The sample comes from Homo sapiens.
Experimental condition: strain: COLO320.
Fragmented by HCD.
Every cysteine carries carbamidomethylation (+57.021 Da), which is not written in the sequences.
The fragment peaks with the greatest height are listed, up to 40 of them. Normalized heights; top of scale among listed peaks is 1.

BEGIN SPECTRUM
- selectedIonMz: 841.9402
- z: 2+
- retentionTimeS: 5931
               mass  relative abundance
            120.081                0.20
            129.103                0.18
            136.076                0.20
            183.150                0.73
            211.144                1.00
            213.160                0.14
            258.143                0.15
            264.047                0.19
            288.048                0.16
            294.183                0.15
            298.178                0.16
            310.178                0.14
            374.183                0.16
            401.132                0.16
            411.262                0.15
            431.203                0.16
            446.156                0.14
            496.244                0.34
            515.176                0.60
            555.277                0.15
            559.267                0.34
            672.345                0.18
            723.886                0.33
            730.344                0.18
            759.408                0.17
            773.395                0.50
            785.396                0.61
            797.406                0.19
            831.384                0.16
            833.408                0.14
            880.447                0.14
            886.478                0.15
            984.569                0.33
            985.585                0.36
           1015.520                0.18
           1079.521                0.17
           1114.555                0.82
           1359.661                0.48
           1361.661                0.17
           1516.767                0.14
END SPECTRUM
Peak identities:
immonium F: 120.081
a2: 183.150
b2: 211.144
int. PLS: 298.178
y3: 374.183
b4: 411.262
y4: 431.203
int. PLSQE: 555.277
y5: 559.267
y6: 672.345
b13++: 723.886
b14++: 759.408
y7: 773.395
y14++: 785.396
b7: 797.406
y8: 886.478
y9: 1015.520
y12: 1359.661
Leading candidate: IPLSQEEITLQGHAF
ID confidence: high, 99%
Mods: none | Monoisotopic mass: 1681.8675 Da | Error: -1.0 ppm | Precursor neutral mass: 1681.866 Da | Residues whose order the peaks leave open: Q5-E6